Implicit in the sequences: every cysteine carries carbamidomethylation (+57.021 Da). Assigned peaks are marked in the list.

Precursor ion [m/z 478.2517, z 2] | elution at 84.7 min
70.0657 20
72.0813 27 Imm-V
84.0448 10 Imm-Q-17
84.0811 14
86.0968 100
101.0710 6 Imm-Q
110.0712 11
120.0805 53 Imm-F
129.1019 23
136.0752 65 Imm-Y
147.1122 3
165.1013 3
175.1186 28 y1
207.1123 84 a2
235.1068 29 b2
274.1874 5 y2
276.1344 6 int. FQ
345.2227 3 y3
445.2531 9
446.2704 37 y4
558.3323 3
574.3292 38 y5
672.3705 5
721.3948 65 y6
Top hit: AYFQTAVR
Est. probability: 99%
Mods: none; Precursor mass error: -3.6 ppm; From protein: C4-dicarboxylate transport sensor protein DctB (PP_1067, Q88NY6); Observed mass: 954.489 Da; Residues whose order the peaks leave open: A1-Y2

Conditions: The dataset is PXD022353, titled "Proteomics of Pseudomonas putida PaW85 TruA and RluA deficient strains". Sample: Pseudomonas putida KT2440. Sample details: strain: PaW85 (KT2440 isogenic); material: whole cells; genotype: wild type; medium: M9 glucose + casamino acids; time: mid-log phase. The digestion used trypsin. What were the spectra measured on? LTQ Orbitrap XL.